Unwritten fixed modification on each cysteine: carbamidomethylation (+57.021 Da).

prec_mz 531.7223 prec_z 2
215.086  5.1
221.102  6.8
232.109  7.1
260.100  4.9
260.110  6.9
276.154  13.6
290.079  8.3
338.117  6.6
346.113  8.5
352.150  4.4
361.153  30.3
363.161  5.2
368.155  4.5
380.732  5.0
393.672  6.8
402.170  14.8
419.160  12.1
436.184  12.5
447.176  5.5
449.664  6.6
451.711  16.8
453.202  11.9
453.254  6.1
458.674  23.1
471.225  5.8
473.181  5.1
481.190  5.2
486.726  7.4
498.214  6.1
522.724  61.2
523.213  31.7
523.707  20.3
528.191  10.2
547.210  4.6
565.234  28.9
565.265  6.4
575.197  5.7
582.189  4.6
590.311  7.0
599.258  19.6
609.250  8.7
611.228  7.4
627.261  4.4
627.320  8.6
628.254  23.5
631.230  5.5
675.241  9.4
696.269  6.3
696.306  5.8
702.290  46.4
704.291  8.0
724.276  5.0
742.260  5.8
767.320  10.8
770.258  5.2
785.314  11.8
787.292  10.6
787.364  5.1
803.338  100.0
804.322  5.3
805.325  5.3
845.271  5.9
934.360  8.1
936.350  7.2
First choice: CVTHECEK (probable)
Modified residues: only the fixed ones | Elemental formula: C41H67N13O16S2 | Precursor mass error: +2.9 ppm | Protein: Gastric mucin (MUC5AC, O97867) | Protein positions: 815-822 | Protein's organism: Sus scrofa | Measured neutral mass: 1061.430 Da
Interpreted peaks:
276.154: y_2 +EK
436.184: y_3 +C
565.234: y_4 +E
702.290: y_5 +H
803.338: y_6 +T
402.170: y_6++
451.711: y_7++ +V
260.110: b_2 +CV
361.153: b_3 +T
498.214: b_4 +H
627.261: b_5 +E
787.292: b_6 +C
458.674: b_7++ +E
419.160: y_3-NH3
547.210: y_4-H2O
785.314: y_6-H2O
609.250: b_5-H2O
449.664: b_7-H2O++
232.109: a_2
522.724: p-H2O++
523.213: p-NH3++
290.079: int. EC
368.155: int. THE
528.191: int. THEC

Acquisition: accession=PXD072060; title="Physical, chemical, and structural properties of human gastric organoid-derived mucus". The study covers Homo sapiens and Sus scrofa domesticus. The peptides result from digestion with trypsin. Data were collected on Bruker Daltonics timsTOF series.